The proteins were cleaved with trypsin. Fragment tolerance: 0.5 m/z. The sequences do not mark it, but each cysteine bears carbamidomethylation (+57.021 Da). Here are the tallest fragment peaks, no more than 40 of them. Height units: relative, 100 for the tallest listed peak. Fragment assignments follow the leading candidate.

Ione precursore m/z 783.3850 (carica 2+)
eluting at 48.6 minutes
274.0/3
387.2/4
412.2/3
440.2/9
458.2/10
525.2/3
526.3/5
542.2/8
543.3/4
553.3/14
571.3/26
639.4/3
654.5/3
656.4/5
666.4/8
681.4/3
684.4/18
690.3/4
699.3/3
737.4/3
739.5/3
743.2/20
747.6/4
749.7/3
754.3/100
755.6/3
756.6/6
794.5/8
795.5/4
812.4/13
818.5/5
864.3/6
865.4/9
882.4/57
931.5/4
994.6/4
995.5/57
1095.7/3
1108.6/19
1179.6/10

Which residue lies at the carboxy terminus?
Arginine (R).

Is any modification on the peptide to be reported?
Yes. Reportable: oxidation on M13.

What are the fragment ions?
{"y4+": 542.2, "y6+": 754.3, "y7+": 882.4, "y8+": 995.5, "y9+": 1108.6, "y10+": 1179.6, "b4+": 387.2, "b5+": 458.2, "b6+": 571.3, "b7+": 684.4, "b8+": 812.4, "y4-NH3+": 525.2, "y5-H2O+": 639.4, "y6-NH3+": 737.4, "y7-H2O+": 864.3, "y7-NH3+": 865.4, "b5-H2O+": 440.2, "b6-H2O+": 553.3, "b7-H2O+": 666.4, "b8-H2O+": 794.5, "a7+": 656.4}

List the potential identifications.
TGDIALIQPDGYM(ox)R
How sure: very high, 99%

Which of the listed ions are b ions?
b4, b5, b6, b7 and b8.